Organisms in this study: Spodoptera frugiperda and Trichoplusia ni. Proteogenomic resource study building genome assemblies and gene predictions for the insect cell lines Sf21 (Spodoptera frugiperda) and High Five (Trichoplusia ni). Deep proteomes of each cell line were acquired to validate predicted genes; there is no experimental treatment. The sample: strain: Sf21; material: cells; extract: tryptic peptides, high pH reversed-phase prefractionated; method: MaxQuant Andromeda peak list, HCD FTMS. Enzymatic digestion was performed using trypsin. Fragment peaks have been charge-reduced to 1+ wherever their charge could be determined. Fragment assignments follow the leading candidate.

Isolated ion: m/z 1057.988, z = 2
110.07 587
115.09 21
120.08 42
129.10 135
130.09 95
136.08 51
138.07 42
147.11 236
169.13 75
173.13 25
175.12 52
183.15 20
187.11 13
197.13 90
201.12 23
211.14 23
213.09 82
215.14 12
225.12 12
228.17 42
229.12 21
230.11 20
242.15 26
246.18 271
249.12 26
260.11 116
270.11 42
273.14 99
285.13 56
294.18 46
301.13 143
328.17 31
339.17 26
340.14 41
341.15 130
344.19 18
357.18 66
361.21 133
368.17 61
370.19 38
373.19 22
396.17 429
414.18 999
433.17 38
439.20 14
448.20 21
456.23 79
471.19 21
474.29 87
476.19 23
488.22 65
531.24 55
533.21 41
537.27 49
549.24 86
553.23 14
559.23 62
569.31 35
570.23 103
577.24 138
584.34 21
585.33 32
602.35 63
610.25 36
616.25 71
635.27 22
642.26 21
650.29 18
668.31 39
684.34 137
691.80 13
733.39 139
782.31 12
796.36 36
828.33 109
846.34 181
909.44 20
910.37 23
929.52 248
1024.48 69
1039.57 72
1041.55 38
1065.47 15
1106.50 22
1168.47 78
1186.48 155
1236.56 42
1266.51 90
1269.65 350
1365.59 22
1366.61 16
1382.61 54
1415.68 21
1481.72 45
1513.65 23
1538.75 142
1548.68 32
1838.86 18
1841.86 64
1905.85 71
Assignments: 147.11 (y1), 246.18 (y2), 361.21 (y3), 474.29 (y4), 602.35 (y5), 733.39 (y6), 929.52 (y8), 1269.65 (y11), 1481.72 (y13), 1538.75 (y14), 1838.86 (y16), 414.18 (b3), 577.24 (b4), 846.34 (b7), 1186.48 (b10), 642.26 (b11(2+)), 1382.61 (b12), 691.80 (b12(2+)), 1513.65 (b13), 129.10 (y1-H2O), 130.09 (y1-NH3), 228.17 (y2-H2O), 344.19 (y3-NH3), 584.34 (y5-H2O), 585.33 (y5-NH3), 1039.57 (y9-H2O), 684.34 (y12-NH3(2+)), 396.17 (b3-H2O), 559.23 (b4-H2O), 616.25 (b5-H2O), 828.33 (b7-H2O), 1168.47 (b10-H2O), 1266.51 (b11-NH3), 1365.59 (b12-NH3), 249.12 (a2), 549.24 (a4), 169.13 (int PV-CO), 197.13 (int PV), 201.12 (int LD-CO), 213.09 (int PD), 229.12 (int LD), 242.15 (int QL), 260.11 (int MQ), 270.11 (int GPD), 273.14 (int HY-CO), 285.13 (int FH), 301.13 (int HY), 328.17 (int PVM), 341.15 (int PDQ), 357.18 (int QLD), 373.19 (int MQL), 433.17 (int YGPD), 448.20 (int FHY), 456.23 (int QPVM), 488.22 (int MQLD), 537.27 (int PDQPV), 553.23 (int PDPDQ), 569.31 (int PVMQL), 650.29 (int PDPDQP), 668.31 (int PDQPVM), 110.07 (imm. H), 120.08 (imm. F), 136.08 (imm. Y)
Ranking:
1. EFHYGPDPDQPVMQLDVK (confidence 0.90)
Chemical formula: C95H139N23O30S
Calculated mass: 2113.9779 Da
Matched intensity: 85%
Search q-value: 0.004
Neutral mass: 2113.961 Da
Residues the ladder does not order: E1-F2, P6-D7, P8-Q10